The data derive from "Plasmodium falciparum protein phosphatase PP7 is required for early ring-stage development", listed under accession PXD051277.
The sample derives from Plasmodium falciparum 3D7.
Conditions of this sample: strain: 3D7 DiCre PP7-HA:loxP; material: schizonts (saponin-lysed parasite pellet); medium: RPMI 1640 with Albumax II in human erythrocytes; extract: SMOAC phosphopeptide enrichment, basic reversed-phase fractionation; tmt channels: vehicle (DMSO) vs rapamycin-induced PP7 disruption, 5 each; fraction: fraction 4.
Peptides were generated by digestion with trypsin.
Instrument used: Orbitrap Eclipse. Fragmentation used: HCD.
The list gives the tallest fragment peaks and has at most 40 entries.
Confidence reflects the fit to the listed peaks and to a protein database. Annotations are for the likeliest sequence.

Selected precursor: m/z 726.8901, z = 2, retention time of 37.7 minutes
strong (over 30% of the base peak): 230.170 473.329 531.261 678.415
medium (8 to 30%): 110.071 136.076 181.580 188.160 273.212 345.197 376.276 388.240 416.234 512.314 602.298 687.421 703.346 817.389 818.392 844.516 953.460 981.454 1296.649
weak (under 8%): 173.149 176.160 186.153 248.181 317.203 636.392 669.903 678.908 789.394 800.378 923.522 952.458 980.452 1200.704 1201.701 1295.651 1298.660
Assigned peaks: 376.276 is y1, 473.329 is y2, 636.392 is y3, 345.197 is b1, 416.234 is b2, 531.261 is b3, 602.298 is b4, 703.346 is b5, 817.389 is b6, 980.452 is b7, 317.203 is a1, 388.240 is a2, 789.394 is a6, 952.458 is a7, 136.076 is Imm-Y, 230.170 is cleaved tag
Best hit: [+229.1629]-DADATNYPK[+229.1629]
Assignment confidence: 99%
Modified residues: a TMT 6/10/11-plex tag on the N-terminus and a TMT 6/10/11-plex tag on K9
Precursor error: -0.4 ppm
Cleavages seen: 8 of 8
Protein match: Glideosome-associated protein 50 (GAP50, Q8I2X3)
Residues: 135-143
Residues the ladder does not order: none